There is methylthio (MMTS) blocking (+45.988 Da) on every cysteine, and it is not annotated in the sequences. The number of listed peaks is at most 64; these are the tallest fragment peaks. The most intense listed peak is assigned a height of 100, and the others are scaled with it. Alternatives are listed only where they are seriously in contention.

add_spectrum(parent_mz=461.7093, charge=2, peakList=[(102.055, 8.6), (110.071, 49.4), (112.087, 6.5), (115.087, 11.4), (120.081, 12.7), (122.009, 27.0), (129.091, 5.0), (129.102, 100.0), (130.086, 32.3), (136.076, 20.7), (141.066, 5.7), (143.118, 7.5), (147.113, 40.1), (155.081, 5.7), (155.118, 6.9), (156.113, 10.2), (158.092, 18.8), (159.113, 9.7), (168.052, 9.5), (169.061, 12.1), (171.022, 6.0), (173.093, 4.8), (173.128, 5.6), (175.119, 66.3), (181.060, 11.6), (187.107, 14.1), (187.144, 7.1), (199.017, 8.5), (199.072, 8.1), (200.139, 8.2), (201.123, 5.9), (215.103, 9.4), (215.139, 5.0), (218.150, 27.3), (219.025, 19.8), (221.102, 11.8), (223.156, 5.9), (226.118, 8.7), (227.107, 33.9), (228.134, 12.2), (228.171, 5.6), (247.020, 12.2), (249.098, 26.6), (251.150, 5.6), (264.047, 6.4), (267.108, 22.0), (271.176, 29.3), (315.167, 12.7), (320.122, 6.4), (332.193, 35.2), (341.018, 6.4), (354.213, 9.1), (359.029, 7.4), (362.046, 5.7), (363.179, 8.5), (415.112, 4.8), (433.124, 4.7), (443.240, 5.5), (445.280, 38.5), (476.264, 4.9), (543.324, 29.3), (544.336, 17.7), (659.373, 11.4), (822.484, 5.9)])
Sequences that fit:
1. CNDVINAK: high
PTMs: only the fixed ones
Chemical formula: C36H63N11O13S2
Precursor mass error: -0.8 ppm
Intensity explained: 36%
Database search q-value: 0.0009
Protein match: WD repeat and HMG-box DNA-binding protein 1 (WDHD1, O75717)
Taxon: Homo sapiens
Precursor neutral mass: 921.404 Da
Stretches of unproven order: C1-N2, D3-V4
Peaks accounted for:
* 147.113 = y1
* 218.150 = y2
* 332.193 = y3
* 445.280 = y4
* 659.373 = y6
* 264.047 = b2
* 129.102 = y1-18
* 130.086 = y1-17
* 200.139 = y2-18
* 201.123 = y2-17
* 315.167 = y3-17
* 247.020 = b2-17
* 362.046 = b3-17
* 122.009 = a1

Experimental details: The sample under study is from Homo sapiens. The study introduces a peroxisome-targeted 3XHA epitope tag (PEROXO-Tag) and an anti-HA immunoprecipitation workflow for rapid isolation of peroxisomes from HEK293T cells, characterised by proteomics. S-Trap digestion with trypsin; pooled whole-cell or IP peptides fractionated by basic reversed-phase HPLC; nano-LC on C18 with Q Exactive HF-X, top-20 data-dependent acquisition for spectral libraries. Experimental condition: strain: HEK293T; material: whole-cell lysate; extract: none (whole-cell digest); pool: Control-PEROXO and HA-PEROXO cells combined, high pH fractionated. Protease: trypsin. Measurements were performed with Q Exactive HF-X as the instrument.